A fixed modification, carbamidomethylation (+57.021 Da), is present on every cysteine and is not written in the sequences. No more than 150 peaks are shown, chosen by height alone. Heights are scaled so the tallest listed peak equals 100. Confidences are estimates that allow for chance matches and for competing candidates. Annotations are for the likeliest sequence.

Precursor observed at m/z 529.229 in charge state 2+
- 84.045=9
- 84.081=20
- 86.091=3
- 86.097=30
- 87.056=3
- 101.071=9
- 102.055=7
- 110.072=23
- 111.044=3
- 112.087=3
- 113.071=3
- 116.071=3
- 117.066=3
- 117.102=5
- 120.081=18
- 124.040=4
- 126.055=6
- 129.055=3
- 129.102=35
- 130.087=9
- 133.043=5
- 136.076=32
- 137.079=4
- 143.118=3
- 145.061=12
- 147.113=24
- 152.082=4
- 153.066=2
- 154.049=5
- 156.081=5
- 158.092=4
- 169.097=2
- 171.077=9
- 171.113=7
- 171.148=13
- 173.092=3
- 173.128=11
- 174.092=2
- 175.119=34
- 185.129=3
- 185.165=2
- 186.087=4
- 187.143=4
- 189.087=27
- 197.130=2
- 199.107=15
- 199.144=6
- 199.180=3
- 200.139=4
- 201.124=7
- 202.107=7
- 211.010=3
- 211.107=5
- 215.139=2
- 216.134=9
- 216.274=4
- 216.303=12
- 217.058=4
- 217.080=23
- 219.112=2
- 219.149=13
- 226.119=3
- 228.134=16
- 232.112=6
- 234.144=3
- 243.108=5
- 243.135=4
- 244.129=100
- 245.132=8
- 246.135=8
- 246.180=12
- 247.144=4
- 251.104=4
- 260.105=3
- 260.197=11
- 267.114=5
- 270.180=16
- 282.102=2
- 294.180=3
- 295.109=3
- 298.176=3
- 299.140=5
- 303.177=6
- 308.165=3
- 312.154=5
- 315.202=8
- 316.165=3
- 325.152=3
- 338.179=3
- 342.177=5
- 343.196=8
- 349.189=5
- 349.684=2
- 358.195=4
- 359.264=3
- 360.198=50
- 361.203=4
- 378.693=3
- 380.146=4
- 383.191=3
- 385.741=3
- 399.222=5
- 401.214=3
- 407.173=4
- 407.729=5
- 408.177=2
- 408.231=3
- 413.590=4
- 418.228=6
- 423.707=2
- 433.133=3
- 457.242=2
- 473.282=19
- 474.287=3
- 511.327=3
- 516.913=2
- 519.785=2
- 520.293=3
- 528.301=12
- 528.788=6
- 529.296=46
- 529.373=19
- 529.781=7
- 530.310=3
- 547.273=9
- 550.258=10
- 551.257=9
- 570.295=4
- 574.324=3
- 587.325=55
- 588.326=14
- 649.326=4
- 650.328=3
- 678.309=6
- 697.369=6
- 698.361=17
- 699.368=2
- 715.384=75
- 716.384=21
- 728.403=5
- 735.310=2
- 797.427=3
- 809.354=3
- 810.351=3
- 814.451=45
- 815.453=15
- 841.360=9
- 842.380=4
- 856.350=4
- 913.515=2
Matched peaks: y(1) = 147.113 | y(2) = 246.180 | y(4) = 418.228 | y(5) = 547.273 | y(6) = 678.309 | y(7) = 841.360 | b(2) = 217.080 | b(3) = 380.146 | y(1)-H2O = 129.102 | y(1)-NH3 = 130.087 | y(3)-H2O = 343.196 | a(2) = 189.087 | imm E-H2O = 84.045 | imm K-NH3 = 84.081 | imm E = 102.055 | imm Y = 136.076 | imm Y iso1 = 137.079
Potential peptides:
1) SEYMEGDVK (secure, 99%)
Theoretical neutral mass: 1056.4434 Da
Intensity explained: 18%
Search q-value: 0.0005
Organism: Mus musculus
Neutral mass: 1056.443 Da
Residues the ladder does not order: S1-E2, G6-D7
Apparently also in the isolation window: SGVVQNIGQR (2+), giving b(2) = 145.061 | y(1) = 175.119 | b(3) = 244.129 | y(2) = 303.177 | y(3) = 360.198 | y(4) = 473.282 | y(5) = 587.325 | y(6) = 715.384 | y(7) = 814.451 | y(8) = 913.515

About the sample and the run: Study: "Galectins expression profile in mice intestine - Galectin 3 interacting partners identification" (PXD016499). Sample species: Mus musculus. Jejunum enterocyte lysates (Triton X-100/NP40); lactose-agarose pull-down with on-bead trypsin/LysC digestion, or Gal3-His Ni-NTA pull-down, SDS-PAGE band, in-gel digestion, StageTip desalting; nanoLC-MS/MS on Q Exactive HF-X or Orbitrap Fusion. Sample conditions: strain: C57BL/6; material: jejunum enterocytes. Peptides were produced with trypsin as the protease. Fragmentation: HCD.